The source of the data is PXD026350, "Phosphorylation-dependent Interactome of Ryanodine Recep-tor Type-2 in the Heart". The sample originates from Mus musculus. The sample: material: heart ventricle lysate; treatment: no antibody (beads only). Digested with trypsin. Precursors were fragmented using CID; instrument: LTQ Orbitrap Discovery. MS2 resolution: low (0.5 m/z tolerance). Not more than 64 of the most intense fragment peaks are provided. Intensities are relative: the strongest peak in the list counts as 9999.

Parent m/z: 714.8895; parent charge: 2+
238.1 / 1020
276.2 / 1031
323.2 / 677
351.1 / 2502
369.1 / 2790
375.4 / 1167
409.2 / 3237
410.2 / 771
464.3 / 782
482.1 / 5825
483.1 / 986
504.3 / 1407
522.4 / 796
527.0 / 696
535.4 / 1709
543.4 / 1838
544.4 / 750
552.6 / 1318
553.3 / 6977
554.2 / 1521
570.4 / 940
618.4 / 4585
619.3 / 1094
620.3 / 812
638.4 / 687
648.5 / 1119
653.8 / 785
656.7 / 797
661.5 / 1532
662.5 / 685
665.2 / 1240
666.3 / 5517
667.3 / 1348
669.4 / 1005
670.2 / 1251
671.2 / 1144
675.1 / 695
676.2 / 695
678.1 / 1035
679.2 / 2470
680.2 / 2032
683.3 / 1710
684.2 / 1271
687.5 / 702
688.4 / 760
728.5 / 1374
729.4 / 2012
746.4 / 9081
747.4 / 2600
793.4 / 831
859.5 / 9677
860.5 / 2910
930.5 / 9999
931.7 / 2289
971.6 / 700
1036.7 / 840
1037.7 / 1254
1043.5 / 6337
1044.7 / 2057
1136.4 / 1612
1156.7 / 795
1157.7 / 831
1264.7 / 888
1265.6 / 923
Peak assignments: none made
Proposed sequence: unassigned
Observed mass: 1427.764 Da